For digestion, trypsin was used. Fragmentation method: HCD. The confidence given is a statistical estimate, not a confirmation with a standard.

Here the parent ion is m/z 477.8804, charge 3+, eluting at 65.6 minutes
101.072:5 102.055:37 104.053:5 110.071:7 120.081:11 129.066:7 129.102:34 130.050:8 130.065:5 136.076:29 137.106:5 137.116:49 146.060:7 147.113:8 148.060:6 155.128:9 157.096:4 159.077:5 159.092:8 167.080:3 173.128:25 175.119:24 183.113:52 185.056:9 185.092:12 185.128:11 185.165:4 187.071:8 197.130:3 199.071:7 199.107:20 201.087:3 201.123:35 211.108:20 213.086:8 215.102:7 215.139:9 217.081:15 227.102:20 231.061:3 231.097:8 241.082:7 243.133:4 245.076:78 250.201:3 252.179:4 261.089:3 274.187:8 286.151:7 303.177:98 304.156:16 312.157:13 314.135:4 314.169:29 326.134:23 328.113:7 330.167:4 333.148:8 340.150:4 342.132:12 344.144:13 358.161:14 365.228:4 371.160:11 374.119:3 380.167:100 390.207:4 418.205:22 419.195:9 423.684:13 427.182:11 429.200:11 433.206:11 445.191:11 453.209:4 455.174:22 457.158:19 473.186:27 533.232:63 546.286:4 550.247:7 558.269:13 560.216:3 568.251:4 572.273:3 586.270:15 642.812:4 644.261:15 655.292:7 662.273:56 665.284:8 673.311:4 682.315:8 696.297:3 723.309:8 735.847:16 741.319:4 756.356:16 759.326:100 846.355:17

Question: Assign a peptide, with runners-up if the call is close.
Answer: EVDEISPEDDQR
How sure: 99%
Alternative assignments: none

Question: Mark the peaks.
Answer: 101.072: Q immonium, 102.055: a1, 157.096: int SP-CO, 167.080: int SP-H2O, 175.119: y1, 185.092: int SP, 199.107: int PE-CO, 201.123: a2, 211.108: b2-H2O, 215.102: int VD, 215.139: int EI-CO, 217.081: int DE-CO, 227.102: int PE, 231.061: int DD, 243.133: int EI, 245.076: int DE, 286.151: y2-NH3, 303.177: y2, 312.157: int EIS-H2O, 314.135: int SPE, 326.134: b3-H2O, 330.167: int EIS, 340.150: int DEI-H2O, 342.132: int PED, 344.144: b3, 358.161: int DEI, 371.160: y6-H2O++, 380.167: y6++, 418.205: y3, 423.684: y7++, 445.191: a4, 455.174: b4-H2O, 457.158: int PEDD, 473.186: b4, 533.232: y4, 586.270: b5, 644.261: y5-H2O, 655.292: b6-H2O, 662.273: y5, 673.311: b6, 741.319: y6-H2O, 759.326: y6, 846.355: y7

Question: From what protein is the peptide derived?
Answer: RNA-binding protein 15 (RBM15, Q96T37), residues 360 to 371.